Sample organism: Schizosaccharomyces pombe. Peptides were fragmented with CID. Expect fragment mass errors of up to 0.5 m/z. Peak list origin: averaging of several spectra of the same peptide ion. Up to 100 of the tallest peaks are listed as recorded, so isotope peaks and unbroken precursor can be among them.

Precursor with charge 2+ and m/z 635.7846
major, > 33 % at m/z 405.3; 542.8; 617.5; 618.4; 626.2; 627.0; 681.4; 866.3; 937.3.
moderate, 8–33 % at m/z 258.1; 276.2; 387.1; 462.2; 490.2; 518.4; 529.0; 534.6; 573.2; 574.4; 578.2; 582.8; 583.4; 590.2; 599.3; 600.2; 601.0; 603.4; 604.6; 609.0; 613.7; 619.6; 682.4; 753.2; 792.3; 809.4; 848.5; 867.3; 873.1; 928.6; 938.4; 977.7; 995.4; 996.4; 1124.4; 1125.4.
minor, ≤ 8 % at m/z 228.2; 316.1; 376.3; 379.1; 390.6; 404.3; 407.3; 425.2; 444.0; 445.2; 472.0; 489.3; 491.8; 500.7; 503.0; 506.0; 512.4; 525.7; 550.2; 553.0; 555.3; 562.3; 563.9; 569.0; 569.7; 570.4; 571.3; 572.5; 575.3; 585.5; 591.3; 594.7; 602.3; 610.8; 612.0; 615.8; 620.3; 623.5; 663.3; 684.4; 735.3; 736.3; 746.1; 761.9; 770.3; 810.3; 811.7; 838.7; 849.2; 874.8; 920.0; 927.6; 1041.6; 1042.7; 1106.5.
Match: DAM(+15.99)QQYLEEK, almost certain, 99%
Modifications: oxidation on M3
Chemical formula: C53H83N13O21S
Calculated monoisotopic mass: 1269.5547 Da
Taxon: Schizosaccharomyces pombe
Order not shown by the fragments: none
Assignments: 258.1 (y2-H2O); 276.2 (y2); 316.1 (b3-H2O); 387.1 (y3-H2O); 405.3 (y3 or y6++); 444.0 (b4-H2O); 462.2 (b4); 518.4 (y4); 542.8 (y8++); 573.2 (b5-NH3); 578.2 (y9++); 590.2 (b5); 591.3 (b5 iso1); 627.0 (precursor-H2O++); 663.3 (y5-H2O); 681.4 (y5); 682.4 (y5 iso1); 735.3 (b6-H2O); 736.3 (b6-NH3); 753.2 (b6); 792.3 (y6-NH3); 809.4 (y6); 810.3 (y6 iso1); 866.3 (b7); 867.3 (b7 iso1); 937.3 (y7); 938.4 (y7 iso1); 995.4 (b8); 996.4 (b8 iso1); 1106.5 (b9-H2O); 1124.4 (b9); 1125.4 (b9 iso1)